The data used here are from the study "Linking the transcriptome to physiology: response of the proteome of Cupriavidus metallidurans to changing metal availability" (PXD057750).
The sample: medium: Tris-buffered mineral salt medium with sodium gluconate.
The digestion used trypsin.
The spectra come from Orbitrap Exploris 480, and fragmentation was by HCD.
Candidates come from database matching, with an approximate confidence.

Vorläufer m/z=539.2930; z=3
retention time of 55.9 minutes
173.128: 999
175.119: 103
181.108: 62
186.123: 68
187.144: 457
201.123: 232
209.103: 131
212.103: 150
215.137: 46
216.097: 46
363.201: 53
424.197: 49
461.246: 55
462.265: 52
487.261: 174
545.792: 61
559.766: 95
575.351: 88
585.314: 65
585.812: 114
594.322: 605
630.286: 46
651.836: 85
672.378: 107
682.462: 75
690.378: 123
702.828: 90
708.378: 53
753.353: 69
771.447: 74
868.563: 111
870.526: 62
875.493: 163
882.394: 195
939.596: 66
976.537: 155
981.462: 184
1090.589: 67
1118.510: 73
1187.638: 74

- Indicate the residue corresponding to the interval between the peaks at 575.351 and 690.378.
  The distance between the peaks is 115.027, which fits the residue mass of aspartate (D), 115.027.

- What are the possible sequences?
  TVIDPNTGKDLVSTR
Chance of being right: 99%
Lower-ranked matches: none found

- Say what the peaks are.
  173.128 is a2; 175.119 is y1; 186.123 is internal GK; 201.123 is b2; 212.103 is internal PN; 216.097 is internal NT; 363.201 is y3; 462.265 is y4; 545.792 is y10++; 575.351 is y5; 585.314 is y11-H2O++; 585.812 is y11-NH3++; 594.322 is y11++; 651.836 is y12++; 690.378 is y6; 708.378 is y13++; 875.493 is y8; 976.537 is y9; 1090.589 is y10; 1187.638 is y11

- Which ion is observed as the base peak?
  The annotation at m/z 173.128 is a2, which stands for the first 2 residues (TV), charge 1+, minus CO.